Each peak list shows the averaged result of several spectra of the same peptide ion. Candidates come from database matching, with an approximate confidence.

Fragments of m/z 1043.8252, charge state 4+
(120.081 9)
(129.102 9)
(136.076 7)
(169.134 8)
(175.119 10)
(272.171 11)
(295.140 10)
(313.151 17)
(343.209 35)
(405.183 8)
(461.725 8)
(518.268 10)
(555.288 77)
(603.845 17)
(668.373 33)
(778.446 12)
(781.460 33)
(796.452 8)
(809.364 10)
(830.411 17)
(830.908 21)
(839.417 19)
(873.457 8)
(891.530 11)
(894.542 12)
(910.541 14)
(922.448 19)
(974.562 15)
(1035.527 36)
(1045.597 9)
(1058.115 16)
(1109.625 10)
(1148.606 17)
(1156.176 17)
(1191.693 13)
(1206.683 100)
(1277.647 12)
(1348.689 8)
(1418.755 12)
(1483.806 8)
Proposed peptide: RFDTAAM[Oxidation]LILEANNTIAPVPKPGTTITIPSQLLLPDAPR
Match confidence: 99%
Other contenders: none
Calculated monoisotopic mass: 4171.2715 Da
Matched intensity: 86%
Bond coverage: 19 of 38
Organism: Escherichia coli
Order taken from the database: R1-M7, N13-T15, P18-V19, P20-I28, S30-Q31, P35-D36
Ion assignments: y_1 175.119, y_2 272.171, y_3 343.209, y_5 555.288, y_6 668.373, y_7 781.460, y_8 894.542, y_10 1109.625, y_11 1206.683, y_11 2+ 603.845, y_20 2+ 1058.115, y_22 2+ 1156.176, y_23 2+ 1191.693, b_7 809.364, b_7 2+ 405.183, b_8 922.448, b_8 2+ 461.725, b_9 1035.527, b_9 2+ 518.268, b_10 1148.606, b_11 1277.647, b_12 1348.689, b_15 2+ 839.417, b_28 2+ 1483.806, b_15-H2O 2+ 830.411, b_15-NH3 2+ 830.908, b_27-NH3 2+ 1418.755, internal PSQ-H2O 295.140, internal PSQ 313.151, imm F 120.081

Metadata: The specimen is from Escherichia coli. Fragmented by HCD.